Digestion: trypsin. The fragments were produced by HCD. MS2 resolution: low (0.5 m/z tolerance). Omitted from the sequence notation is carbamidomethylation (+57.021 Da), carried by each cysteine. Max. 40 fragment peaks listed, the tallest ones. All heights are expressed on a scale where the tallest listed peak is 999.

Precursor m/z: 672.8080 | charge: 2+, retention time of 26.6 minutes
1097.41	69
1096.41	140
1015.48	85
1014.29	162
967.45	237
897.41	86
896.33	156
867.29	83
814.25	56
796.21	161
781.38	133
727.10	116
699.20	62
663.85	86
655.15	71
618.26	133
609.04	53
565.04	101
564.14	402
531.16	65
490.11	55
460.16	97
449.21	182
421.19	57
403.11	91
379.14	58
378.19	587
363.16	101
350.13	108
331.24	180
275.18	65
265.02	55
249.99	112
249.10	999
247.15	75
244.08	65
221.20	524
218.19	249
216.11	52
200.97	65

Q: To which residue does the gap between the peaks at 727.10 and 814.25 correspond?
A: Between the peaks lies a gap of 87.15, matching serine (S), for which the residue mass is 87.03.

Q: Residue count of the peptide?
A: Number of residues: 12.

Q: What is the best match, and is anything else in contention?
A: (-17.03)-QHEADYSAELAK (0.99)

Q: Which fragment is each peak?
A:
y2-NH3	200.97
y2	218.19
a2	221.20
b2	249.10
y3	331.24
a3	350.13
b3	378.19
b3 isotope	379.14
a4	421.19
b4	449.21
y4	460.16
y5	531.16
b5	564.14
b5 isotope	565.04
y6	618.26
p-H2O++	663.85
a6	699.20
b6	727.10
y7	781.38
b7-H2O	796.21
b7	814.25
b8-H2O	867.29
y8	896.33
y8 isotope	897.41
y9	967.45
b9	1014.29
b9 isotope	1015.48
y10	1096.41
y10 isotope	1097.41

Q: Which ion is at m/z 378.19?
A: Peak at m/z 378.19, assigned b3: the first 3 residues (QHE), charge 1+.

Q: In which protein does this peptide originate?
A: Endospore coat-associated protein YheC (yheC, O07544), residues 12 to 23.

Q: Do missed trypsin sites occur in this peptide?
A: None were missed.